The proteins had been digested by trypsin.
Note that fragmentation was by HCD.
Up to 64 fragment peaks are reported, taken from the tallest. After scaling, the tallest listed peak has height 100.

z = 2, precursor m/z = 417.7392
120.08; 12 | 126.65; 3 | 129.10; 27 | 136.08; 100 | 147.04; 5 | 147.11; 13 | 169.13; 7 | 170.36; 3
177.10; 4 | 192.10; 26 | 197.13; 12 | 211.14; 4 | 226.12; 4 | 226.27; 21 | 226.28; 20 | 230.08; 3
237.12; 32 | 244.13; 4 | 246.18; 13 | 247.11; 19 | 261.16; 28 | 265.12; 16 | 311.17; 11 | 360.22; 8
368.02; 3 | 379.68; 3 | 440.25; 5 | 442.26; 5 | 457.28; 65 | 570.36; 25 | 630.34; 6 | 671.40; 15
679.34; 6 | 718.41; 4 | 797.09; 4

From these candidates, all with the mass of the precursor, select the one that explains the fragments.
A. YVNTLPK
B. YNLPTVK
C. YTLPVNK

The answer is C, YTLPVNK. Series b and y, matched ions: 2 for A, 3 for B and 7 for C.

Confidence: 99%
Explained peaks:
- imm Y, 136.08
- y4, 457.28
- a2, 237.12
- y2, 261.16
- y1-H2O, 129.10
- y5, 570.36
- b2-H2O, 247.11
- b2, 265.12
- y6, 671.40
- y1, 147.11
- int. PV, 197.13
- int. PVN, 311.17
- y3, 360.22
- int. PV-CO, 169.13
- y4-NH3, 440.25
- int. LP, 211.14
- y2-NH3, 244.13